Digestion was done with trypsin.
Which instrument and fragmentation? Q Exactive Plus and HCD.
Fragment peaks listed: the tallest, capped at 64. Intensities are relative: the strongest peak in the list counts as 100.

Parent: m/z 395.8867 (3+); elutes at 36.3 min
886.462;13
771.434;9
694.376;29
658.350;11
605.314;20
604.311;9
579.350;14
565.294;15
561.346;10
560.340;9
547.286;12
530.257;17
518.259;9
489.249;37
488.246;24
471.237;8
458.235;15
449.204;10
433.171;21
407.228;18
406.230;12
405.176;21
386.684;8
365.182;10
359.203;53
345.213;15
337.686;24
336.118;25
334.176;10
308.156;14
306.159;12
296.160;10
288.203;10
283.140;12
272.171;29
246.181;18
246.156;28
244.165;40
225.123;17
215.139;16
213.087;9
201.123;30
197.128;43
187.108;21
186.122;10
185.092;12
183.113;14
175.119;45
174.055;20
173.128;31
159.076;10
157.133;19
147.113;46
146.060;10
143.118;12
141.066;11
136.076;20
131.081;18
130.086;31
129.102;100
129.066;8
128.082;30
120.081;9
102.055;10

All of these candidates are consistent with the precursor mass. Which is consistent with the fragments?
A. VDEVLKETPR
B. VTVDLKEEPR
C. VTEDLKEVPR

Candidate B. The b and y ion matches total 3 for A, 7 for B and 4 for C.

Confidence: 0.99
Peak labels:
102.055  immonium E
173.128  a_2
175.119  y_1
183.113  b_2-H2O
201.123  b_2
272.171  y_2
296.160  y_7+++
530.257  y_4
658.350  y_5
771.434  y_6
886.462  y_7